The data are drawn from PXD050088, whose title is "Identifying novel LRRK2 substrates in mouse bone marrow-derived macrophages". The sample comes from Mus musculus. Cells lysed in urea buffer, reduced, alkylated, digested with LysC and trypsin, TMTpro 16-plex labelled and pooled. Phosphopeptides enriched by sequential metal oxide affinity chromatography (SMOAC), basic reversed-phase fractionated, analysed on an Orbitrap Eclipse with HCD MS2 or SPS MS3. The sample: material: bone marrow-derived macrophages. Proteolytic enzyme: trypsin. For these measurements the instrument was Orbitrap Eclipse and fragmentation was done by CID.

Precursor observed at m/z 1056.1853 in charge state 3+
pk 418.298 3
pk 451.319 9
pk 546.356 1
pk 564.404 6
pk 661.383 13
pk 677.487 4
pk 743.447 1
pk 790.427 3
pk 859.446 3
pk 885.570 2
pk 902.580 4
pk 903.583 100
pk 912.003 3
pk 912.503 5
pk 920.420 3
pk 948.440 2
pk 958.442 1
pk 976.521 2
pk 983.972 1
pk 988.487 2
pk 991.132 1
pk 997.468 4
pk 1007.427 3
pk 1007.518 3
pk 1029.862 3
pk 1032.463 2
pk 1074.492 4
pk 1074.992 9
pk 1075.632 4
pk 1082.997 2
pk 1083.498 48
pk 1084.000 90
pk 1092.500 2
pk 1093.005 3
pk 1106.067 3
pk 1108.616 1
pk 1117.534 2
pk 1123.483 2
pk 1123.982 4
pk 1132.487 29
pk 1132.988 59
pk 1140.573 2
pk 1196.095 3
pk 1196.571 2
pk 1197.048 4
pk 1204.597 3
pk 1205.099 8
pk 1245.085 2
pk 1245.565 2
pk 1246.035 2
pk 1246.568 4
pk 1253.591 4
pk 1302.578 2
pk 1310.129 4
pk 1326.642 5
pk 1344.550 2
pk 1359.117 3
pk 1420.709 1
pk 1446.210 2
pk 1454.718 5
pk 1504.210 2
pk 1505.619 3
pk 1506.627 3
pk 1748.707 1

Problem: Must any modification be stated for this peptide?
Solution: Yes. To be listed: a TMTpro tag on the N-terminus, phosphorylation on S6 and a TMTpro tag on K23.

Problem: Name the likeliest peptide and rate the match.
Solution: {"(tmtpro)-LGADES(ph)EEEGRSFSNVGDPEIIK(tmtpro)": 0.99}

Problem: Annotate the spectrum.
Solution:
mz,ion
418.298,b1
451.319,y1
546.356,b3
564.404,y2
661.383,b4
677.487,y3
790.427,b5
859.446,b6-H3PO4
885.570,y5-H2O
903.583,y5
912.003,y14^2+
912.503,y14^2+ isotope
976.521,y15^2+
988.487,b7-H3PO4
997.468,b16-H3PO4^2+
1075.632,y7
1083.498,b18-H3PO4^2+
1084.000,b18-H3PO4^2+ isotope
1117.534,b8-H3PO4
1123.483,b18-H2O^2+
1123.982,b18-NH3^2+
1132.487,b18^2+
1132.988,b18^2+ isotope
1204.597,y19-H3PO4^2+
1205.099,y19-H3PO4^2+ isotope
1246.568,b9-H3PO4
1253.591,y19^2+
1302.578,y20-NH3^2+
1344.550,b9

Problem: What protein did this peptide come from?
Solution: Nardilysin (Nrdc, Q8BHG1), residues 80 to 102.

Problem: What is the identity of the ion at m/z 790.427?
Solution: The ion b5 gives the peak at m/z 790.427; it corresponds to the first 5 residues (LGADE), charge 1+.

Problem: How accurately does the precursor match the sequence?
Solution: The calculated m/z equals 1056.1861; accordingly, the error equals -0.7 ppm.

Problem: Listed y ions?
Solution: y1, y2, y3, y5, y7, y14, y15 and y19.